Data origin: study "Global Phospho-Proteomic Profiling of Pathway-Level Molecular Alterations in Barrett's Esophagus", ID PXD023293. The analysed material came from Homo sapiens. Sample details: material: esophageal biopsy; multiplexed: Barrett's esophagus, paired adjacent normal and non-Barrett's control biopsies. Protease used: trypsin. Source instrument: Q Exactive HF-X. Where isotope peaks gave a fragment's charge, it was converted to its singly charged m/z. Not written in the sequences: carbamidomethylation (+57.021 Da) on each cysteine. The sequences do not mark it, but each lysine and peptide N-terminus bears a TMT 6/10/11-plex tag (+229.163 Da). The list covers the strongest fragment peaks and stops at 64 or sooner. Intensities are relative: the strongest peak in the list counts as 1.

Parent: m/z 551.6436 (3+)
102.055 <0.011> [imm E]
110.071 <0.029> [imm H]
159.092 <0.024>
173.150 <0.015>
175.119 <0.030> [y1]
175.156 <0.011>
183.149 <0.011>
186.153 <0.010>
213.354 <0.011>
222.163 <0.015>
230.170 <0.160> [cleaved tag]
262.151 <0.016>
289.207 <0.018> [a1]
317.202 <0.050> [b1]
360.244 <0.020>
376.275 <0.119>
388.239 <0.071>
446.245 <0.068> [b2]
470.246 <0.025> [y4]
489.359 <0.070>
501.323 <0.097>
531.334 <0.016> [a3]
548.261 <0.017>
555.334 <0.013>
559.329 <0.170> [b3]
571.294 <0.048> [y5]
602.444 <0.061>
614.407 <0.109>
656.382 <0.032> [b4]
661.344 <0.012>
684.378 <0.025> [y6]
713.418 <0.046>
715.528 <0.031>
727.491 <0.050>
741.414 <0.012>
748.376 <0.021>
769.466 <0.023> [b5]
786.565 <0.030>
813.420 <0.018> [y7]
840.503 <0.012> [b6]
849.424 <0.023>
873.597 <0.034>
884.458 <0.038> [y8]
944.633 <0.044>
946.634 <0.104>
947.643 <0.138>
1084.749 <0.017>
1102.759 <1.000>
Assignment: SELPIAELTGHTR
Confidence: 99%
Modifications: only the fixed ones
Elemental formula: C69[13C]4H122N19[15N]O23
Monoisotopic mass: 1651.9096 Da
Share of listed intensity explained: 26%
Backbone bonds with an ion: 10 of 12
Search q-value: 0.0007
Source protein: WD repeat-containing protein 26 (WDR26, Q9H7D7)